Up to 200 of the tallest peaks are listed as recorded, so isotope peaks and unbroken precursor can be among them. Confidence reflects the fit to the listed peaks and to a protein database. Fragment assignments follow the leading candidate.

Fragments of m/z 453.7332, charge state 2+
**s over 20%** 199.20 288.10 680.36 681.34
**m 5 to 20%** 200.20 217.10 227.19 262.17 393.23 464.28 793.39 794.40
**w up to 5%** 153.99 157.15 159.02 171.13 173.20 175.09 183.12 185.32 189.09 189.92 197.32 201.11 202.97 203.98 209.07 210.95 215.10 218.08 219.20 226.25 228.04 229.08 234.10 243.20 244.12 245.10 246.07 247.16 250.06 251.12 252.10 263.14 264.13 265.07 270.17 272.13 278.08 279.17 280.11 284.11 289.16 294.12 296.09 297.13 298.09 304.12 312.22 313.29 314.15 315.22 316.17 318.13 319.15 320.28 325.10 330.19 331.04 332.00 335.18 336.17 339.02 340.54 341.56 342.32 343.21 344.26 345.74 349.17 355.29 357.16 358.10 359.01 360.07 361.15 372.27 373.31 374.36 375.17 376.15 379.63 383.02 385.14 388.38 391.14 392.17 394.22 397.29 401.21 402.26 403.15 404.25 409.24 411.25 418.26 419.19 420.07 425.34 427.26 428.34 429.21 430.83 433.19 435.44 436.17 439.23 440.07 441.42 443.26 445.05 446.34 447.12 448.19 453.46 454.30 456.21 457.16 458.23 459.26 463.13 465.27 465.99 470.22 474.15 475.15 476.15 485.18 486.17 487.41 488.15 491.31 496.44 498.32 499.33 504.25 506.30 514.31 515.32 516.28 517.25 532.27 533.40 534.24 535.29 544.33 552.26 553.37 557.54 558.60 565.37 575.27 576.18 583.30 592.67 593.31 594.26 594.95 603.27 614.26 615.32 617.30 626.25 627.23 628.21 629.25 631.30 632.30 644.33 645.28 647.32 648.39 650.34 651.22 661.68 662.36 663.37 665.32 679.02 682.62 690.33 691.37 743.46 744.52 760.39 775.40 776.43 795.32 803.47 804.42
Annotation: 199.20 = a2, 227.19 = b2, 262.17 = y2, 288.10 = y5-H2O^2, 393.23 = y3, 394.22 = y3 13C, 464.28 = y4, 465.27 = y4 13C, 593.31 = y5, 594.26 = y5 13C, 662.36 = y6-H2O, 663.37 = y6-H2O 13C, 680.36 = y6, 681.34 = y6 13C, 775.40 = y7-H2O, 776.43 = y7-H2O 13C, 793.39 = y7, 794.40 = y7 13C
Potential peptides: {"LISEAMDK": "99%"}
PTMs: none; Molecular formula: C38H67N9O14S; Calculated mass: 905.4528 Da; Intensity explained: 77%; Precursor neutral mass: 905.452 Da

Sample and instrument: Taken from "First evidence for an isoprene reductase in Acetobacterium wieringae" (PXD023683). Recorded for this sample: organism: enrichment culture (Acetobacterium wieringae and Comamonas sp.); material: cells; medium: H2/bicarbonate minimal medium; treatment: isoprene; time: 10 days. For digestion, trypsin was used. Instrument = Orbitrap Fusion Lumos; fragmentation = HCD. Low-resolution MS/MS; allow 0.5 m/z on fragment masses.